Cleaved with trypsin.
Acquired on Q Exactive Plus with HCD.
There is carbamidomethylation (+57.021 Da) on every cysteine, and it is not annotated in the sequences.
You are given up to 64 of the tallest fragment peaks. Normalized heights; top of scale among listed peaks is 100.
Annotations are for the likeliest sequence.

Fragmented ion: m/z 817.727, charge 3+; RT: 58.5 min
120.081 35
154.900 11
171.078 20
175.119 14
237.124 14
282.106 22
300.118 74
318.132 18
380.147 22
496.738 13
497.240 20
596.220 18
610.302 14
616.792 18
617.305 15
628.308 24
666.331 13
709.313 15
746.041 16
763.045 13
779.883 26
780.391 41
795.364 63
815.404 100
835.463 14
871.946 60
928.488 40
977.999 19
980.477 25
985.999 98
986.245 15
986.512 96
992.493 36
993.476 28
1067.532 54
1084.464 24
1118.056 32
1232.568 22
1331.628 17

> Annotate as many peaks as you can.
y(1)+ +R	175.119
y(7)+	795.364
y(9)+ +GK	980.477
y(11)+ +HD	1232.568
y(11)++	616.792
y(12)+ +V	1331.628
y(14)++ +NI	779.883
y(15)++ +A	815.404
y(16)++ +I	871.946
y(17)++ +L	928.488
y(18)++ +D	985.999
y(19)++ +Y	1067.532
y(20)++ +T	1118.056
b(3)+ +N(deam)TT	318.132
b(5)+ +YD	596.220
b(3)-H2O+	300.118
internal-TYD	380.147
y(14)++ 13C	780.391

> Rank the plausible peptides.
1. N(deam)TTYDLIANIVHDGKPSEGSYR: 95%